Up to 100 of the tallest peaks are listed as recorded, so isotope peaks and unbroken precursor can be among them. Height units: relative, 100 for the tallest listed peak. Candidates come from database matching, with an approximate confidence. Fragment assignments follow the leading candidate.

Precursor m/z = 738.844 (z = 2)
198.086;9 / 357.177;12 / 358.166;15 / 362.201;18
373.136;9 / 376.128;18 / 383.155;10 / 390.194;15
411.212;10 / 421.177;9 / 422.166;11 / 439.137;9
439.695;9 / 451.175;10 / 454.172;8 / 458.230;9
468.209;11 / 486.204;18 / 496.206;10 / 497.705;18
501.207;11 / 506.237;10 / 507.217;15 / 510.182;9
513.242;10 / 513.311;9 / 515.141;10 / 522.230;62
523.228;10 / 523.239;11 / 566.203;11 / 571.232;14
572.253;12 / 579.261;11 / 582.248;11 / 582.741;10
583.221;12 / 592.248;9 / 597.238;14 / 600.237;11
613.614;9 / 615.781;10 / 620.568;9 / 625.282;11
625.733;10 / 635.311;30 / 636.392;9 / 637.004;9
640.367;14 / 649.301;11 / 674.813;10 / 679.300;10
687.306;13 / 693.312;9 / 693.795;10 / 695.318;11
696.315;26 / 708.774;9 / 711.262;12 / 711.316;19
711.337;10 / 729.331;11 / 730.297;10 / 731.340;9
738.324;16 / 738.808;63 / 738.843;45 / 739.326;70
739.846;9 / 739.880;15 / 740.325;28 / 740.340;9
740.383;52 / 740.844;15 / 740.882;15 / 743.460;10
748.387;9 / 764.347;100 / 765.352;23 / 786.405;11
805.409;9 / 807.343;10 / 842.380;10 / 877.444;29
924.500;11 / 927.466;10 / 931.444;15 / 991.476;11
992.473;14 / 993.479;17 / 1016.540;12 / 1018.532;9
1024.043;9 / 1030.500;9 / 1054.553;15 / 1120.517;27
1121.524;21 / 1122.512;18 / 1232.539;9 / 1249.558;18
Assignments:
b3	357.18
y3	362.20
int C(cam)SQ	376.13
b4-H2O	468.21
y4	522.23
b5-H2O	582.25
b5-NH3	583.22
y10++	625.28
y5	635.31
b6-NH3	696.32
parent++	738.84
y6	764.35
y6 isotope	765.35
b7	842.38
y7	877.44
y8	991.48
y8 isotope	992.47
y8 2nd isotope	993.48
y9	1120.52
y9 isotope	1121.52
y10-NH3	1232.54
y10	1249.56
Matches:
  NLEENIEIC(cam)SQK - confident
Modifications: carbamidomethylation on C9
Formula: C60H101N17O24S
Matched intensity: 34%
Backbone bonds with an ion: 8 of 11
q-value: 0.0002
Order taken from the database: N1-L2, S10-K12

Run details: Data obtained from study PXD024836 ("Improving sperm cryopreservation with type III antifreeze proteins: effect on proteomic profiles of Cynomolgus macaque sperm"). The sample: organism: Macaca fascicularis; material: sperm. Protease used: trypsin. Acquisition was done on timsTOF Pro.